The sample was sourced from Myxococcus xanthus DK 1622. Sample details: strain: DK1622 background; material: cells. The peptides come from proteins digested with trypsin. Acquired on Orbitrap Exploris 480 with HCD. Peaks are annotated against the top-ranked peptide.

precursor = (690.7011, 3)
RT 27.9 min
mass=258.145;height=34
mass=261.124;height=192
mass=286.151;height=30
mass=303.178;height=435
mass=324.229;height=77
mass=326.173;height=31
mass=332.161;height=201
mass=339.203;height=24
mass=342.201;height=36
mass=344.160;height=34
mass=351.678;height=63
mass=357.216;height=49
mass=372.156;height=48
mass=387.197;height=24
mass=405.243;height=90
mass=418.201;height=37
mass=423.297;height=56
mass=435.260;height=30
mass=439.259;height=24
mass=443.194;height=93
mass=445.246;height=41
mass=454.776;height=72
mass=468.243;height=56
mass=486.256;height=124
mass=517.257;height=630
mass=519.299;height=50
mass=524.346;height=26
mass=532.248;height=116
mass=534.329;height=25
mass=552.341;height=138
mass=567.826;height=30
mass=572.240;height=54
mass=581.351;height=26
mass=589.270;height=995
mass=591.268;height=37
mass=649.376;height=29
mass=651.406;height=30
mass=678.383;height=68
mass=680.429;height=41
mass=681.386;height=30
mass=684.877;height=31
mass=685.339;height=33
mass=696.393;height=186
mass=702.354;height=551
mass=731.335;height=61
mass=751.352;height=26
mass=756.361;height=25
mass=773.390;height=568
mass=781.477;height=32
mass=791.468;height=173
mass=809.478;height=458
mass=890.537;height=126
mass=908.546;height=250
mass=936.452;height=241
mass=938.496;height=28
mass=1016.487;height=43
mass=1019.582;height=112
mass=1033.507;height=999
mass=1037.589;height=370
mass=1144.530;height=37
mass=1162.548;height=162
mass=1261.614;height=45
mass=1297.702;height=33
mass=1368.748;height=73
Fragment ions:
* 258.145 = b2
* 261.124 = internal PY
* 286.151 = y2-NH3
* 303.178 = y2
* 324.229 = internal PLL
* 326.173 = internal VEP
* 332.161 = internal PYA
* 339.203 = b3-H2O
* 342.201 = internal LVE
* 351.678 = y6^2+
* 357.216 = b3
* 387.197 = y7^2+
* 405.243 = b7^2+
* 418.201 = y3
* 423.297 = internal PLLV
* 439.259 = internal VEPL
* 445.246 = internal PYAL
* 454.776 = b8^2+
* 468.243 = b4-H2O
* 486.256 = b4
* 517.257 = y9^2+
* 519.299 = b9^2+
* 532.248 = y4
* 552.341 = internal PLLVE
* 567.826 = b10^2+
* 572.240 = y5-NH3
* 589.270 = y5
* 678.383 = b6-H2O
* 684.877 = b12^2+
* 696.393 = b6
* 702.354 = y6
* 756.361 = y7-NH3
* 773.390 = y7
* 781.477 = a7
* 791.468 = b7-H2O
* 809.478 = b7
* 890.537 = b8-H2O
* 908.546 = b8
* 936.452 = y8
* 1016.487 = y9-NH3
* 1019.582 = b9-H2O
* 1033.507 = y9
* 1037.589 = b9
* 1144.530 = y10-H2O
* 1162.548 = y10
* 1261.614 = y11
* 1297.702 = b11
* 1368.748 = b12
First choice: EKVEPLLVEPYALGNDQR
P(correct): 0.99
Precursor mass error: +1.0 ppm | Explained intensity: 93% | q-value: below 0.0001 | Taxon: Myxococcus xanthus | Order not fixed by the main ion series: E1-K2, P5-L6, Q17-R18